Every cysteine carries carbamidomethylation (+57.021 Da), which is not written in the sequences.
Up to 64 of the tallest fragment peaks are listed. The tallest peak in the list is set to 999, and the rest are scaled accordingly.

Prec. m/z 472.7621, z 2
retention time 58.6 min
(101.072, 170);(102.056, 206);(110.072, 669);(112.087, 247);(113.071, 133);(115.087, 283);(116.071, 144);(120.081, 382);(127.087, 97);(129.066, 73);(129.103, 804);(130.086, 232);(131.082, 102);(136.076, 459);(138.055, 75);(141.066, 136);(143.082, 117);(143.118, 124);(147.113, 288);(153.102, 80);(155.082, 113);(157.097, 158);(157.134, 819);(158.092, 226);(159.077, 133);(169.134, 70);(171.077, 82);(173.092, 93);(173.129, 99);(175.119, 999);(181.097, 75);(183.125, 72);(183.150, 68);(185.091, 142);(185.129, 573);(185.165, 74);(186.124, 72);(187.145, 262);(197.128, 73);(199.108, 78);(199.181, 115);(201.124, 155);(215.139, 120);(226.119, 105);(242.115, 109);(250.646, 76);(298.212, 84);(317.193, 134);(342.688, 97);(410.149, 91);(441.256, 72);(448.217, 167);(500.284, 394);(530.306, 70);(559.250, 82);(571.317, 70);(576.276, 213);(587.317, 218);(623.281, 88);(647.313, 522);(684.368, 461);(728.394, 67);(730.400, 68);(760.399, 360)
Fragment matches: 101.07 Q immonium; 112.09 R-NH3 immonium; 157.13 a_2+; 158.09 y_1-NH3+; 175.12 y_1+; 185.13 b_2+; 298.21 b_3+; 448.22 y_4+; 559.25 y_5-NH3+; 576.28 y_5+; 647.31 y_6+; 760.40 y_7+
Matches:
- ALLAQTGDR, probability 0.99
Precursor error: +1.0 ppm | Cleavages seen: 5 of 8 | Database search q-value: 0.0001 | Organism: Bordetella bronchiseptica | Measured neutral mass: 943.510 Da

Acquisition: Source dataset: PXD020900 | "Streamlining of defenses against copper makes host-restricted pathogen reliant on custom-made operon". The sample was prepared from Bordetella bronchiseptica. The digest was prepared with trypsin. The data come from Q Exactive.